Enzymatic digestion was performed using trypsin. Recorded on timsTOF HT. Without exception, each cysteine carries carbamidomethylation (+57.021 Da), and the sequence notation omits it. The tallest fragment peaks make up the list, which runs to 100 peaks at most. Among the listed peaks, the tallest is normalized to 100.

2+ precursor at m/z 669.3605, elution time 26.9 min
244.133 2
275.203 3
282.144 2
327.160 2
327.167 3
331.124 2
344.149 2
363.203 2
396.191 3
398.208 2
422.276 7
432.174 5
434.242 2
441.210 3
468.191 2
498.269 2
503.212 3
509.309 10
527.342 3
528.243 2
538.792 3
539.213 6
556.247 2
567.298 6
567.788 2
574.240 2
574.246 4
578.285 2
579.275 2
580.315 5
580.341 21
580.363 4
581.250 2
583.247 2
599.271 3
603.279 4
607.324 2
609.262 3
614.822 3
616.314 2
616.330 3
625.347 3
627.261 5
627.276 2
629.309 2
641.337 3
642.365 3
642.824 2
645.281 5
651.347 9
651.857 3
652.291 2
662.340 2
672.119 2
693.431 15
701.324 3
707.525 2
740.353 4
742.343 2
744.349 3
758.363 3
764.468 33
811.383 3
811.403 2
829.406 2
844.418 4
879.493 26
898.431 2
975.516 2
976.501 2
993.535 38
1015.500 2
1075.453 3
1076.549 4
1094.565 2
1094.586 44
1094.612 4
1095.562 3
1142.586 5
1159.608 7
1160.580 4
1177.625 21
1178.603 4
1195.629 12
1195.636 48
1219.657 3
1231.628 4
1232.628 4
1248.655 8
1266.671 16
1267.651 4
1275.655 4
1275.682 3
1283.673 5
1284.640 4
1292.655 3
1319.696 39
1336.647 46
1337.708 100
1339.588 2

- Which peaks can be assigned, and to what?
  275.203 = y2; 422.276 = y3; 509.309 = y4; 580.341 = y5; 693.431 = y6; 764.468 = y7; 879.493 = y8; 993.535 = y9; 1094.586 = y10; 1195.629 = y11; 1266.671 = y12; 244.133 = b3; 574.246 = b6; 645.281 = b7; 758.363 = b8; 829.406 = b9; 975.516 = y9-H2O; 976.501 = y9-NH3; 538.792 = y10-H2O^2+; 1177.625 = y11-H2O; 1178.603 = y11-NH3; 1248.655 = y12-H2O; 327.167 = b4-H2O; 441.210 = b5-H2O; 627.276 = b7-H2O; 740.353 = b8-H2O; 811.403 = b9-H2O; 898.431 = b10-H2O; 1337.708 = p; 331.124 = int(TND); 363.203 = int(SFK); 432.174 = int(TTND); 434.242 = int(ASFK)

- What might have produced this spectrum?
  AATTNDAIASFKK
Estimated probability: 99%

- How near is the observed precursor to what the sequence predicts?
  Against the calculated m/z of 669.3566, the error is +5.8 ppm.

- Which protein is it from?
  Uncharacterized protein (D1632_11715, A0A3M7L8K2), residues 226 to 238 (other genes whose proteins hold it: 1).

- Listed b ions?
  b3, b6, b7, b8 and b9.

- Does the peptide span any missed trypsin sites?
  Missed cleavage count: 1; located after K12.